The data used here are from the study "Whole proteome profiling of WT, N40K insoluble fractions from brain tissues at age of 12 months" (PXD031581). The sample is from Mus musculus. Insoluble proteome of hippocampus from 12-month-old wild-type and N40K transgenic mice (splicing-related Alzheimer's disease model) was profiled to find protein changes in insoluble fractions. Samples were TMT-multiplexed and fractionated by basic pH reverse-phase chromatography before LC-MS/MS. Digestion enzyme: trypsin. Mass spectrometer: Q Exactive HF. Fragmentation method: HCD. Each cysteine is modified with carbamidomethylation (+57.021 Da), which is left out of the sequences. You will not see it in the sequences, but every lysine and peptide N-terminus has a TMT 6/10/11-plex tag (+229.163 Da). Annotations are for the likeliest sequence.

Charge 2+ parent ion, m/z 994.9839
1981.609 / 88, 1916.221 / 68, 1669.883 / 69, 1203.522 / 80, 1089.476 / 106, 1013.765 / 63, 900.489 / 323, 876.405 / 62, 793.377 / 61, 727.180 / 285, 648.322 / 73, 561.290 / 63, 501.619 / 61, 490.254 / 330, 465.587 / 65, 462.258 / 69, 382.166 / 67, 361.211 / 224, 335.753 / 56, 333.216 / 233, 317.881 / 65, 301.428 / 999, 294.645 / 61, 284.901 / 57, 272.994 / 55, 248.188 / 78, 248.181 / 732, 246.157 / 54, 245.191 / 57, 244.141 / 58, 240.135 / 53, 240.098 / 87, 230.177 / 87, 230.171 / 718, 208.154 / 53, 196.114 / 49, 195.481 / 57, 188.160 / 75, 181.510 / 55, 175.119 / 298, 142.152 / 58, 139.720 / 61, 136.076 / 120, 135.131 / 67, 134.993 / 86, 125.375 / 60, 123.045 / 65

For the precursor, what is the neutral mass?
Using (m/z − 1.00728) × 2, the mass is 1987.953 Da.

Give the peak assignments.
[(175.119, "y1"), (900.489, "y7"), (361.211, "b1"), (490.254, "b2"), (561.290, "b3"), (648.322, "b4"), (1089.476, "b7"), (1203.522, "b8"), (793.377, "b5-H2O"), (333.216, "a1"), (462.258, "a2"), (136.076, "Imm-Y"), (230.171, "whole tag")]

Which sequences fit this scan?
MEASYYDNIIEQQR
Conf.: 0.99

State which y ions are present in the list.
y1 and y7.

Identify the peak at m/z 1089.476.
Ion: b7. m/z: 1089.476. Corresponds to the first 7 residues (MEASYYD), charge 1+.